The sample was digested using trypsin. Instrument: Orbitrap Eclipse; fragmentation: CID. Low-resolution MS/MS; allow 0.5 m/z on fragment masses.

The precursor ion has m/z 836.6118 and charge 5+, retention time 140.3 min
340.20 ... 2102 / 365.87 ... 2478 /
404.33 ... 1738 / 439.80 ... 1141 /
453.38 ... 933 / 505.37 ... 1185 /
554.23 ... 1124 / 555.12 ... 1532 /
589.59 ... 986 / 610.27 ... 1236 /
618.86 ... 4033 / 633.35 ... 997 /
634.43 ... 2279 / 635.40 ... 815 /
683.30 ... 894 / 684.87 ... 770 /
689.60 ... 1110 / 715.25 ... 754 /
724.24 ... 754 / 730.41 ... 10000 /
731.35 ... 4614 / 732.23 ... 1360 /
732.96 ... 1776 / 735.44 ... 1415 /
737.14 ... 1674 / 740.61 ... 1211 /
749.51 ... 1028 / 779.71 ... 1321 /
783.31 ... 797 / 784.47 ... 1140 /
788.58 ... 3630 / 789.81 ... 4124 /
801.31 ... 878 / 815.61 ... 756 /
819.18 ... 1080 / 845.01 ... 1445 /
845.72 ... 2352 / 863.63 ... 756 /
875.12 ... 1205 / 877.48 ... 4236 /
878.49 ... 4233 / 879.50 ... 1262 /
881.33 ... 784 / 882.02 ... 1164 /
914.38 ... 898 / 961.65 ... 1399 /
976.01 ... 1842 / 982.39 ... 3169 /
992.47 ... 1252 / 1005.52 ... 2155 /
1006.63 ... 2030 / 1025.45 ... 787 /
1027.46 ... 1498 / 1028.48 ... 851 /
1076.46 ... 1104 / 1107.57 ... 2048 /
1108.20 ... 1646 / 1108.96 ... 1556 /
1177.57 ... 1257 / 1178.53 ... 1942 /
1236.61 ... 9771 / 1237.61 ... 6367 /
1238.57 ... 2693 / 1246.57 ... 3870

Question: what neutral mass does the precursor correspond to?
By the relation M = (m/z − 1.00728) × 5, M is 4178.023 Da.

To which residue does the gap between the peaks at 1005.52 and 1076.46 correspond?
A difference of 70.94 is observed; it matches alanine (A), residue mass 71.04.

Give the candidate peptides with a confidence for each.
(+304.21)-VTEDENDEPIEIPSEDDGTVLLSTVTAQFPGAC(+57.02)GLR
Match confidence: 0.99
Lower-ranked matches: -

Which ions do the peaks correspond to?
365.87 = y7++, 404.33 = b1, 505.37 = b2 or y4, 589.59 = y11++, 618.86 = b8++, 633.35 = y6, 634.43 = b3, 635.40 = b3 iso1, 689.60 = y13++, 730.41 = y7, 731.35 = y7 iso1, 732.96 = y14++, 749.51 = b4, 788.58 = b11++, 877.48 = y8, 992.47 = b6, 1005.52 = y9, 1076.46 = y10, 1107.57 = b7, 1177.57 = y11, 1236.61 = b8, 1237.61 = b8 iso1, 1246.57 = y24++